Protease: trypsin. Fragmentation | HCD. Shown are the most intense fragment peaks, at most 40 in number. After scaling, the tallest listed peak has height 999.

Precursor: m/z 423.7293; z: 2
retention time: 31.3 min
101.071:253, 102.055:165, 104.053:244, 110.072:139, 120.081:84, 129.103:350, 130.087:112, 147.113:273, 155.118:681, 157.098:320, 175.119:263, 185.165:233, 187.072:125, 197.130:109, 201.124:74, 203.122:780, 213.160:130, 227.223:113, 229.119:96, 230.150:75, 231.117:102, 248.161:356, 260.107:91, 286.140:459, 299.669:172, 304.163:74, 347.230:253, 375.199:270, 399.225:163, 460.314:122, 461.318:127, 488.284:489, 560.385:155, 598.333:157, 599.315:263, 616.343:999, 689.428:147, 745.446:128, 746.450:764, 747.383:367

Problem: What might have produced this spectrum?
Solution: VMQLAER
Probability correct: 99%

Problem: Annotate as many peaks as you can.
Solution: 101.07 [immonium Q], 102.06 [immonium E], 104.05 [immonium M], 175.12 [y1+], 203.12 [a2+], 231.12 [b2+], 260.11 [internal MQ], 299.67 [y5-H2O++], 304.16 [y2+], 375.20 [y3+], 488.28 [y4+], 598.33 [y5-H2O+], 599.32 [y5-NH3+], 616.34 [y5+], 747.38 [y6+]

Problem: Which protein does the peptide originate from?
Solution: Coagulation factor XIII, A1 polypeptide a, tandem duplicate 1 (f13a1a.1, F1QC84), residues 495 to 501.

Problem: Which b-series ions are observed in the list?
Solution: b2.

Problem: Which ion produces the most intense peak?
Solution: m/z 616.343 is due to y5+, that is, the last 5 residues (QLAER), charge 1+.